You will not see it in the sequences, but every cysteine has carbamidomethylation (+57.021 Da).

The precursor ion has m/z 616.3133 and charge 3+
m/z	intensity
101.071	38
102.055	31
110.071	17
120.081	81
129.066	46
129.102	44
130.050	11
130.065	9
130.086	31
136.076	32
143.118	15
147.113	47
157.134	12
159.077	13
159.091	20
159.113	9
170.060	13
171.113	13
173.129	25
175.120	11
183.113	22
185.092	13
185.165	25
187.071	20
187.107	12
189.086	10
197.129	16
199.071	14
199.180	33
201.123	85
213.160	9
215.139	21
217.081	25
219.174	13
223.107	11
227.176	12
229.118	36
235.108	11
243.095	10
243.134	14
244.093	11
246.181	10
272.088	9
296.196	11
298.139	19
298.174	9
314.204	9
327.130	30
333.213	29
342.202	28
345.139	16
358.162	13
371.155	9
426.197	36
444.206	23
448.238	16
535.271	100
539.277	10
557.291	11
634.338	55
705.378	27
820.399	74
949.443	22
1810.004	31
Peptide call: GADTVIIDLEDAVSDSVK (99%)
Molecular formula: C78H131N19O32 | Mass error: -1.5 ppm | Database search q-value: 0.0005 | Observed mass: 1845.918 Da | Residues the ladder does not order: G1-A2, I7-L9
Fragment assignments:
a2	101.071
immonium E	102.055
b2	129.066
y1-H2O	129.102
y1-NH3	130.086
int(AV-CO)	143.118
y1	147.113
int(AD-CO)	159.077
int(VS-CO)	159.113
int(AV)	171.113
int(TV-CO)	173.129
int(TV-H2O)	183.113
int(VI-CO)	185.165
int(AD)	187.071
int(VS)	187.107
int(DT-CO)	189.086
int(DT-H2O)	199.071
int(II-CO)	199.180
int(TV)	201.123
int(VI)	213.160
int(LE-CO)	215.139
int(DT)	217.081
int(II)	227.176
int(ID)	229.118
int(LE)	243.134
b3	244.093
y2	246.181
int(TVI-H2O)	296.196
int(TVI)	314.204
b4-H2O	327.130
y3	333.213
int(IID)	342.202
b4	345.139
int(DLE)	358.162
b5-H2O	426.197
b5	444.206
y4	448.238
y5	535.271
b6-H2O	539.277
b6	557.291
y6	634.338
y7	705.378
y8	820.399
y9	949.443

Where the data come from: Proteolytic enzyme: trypsin. The measurements were made on Q Exactive. Note that fragments of known charge are reported as if singly charged.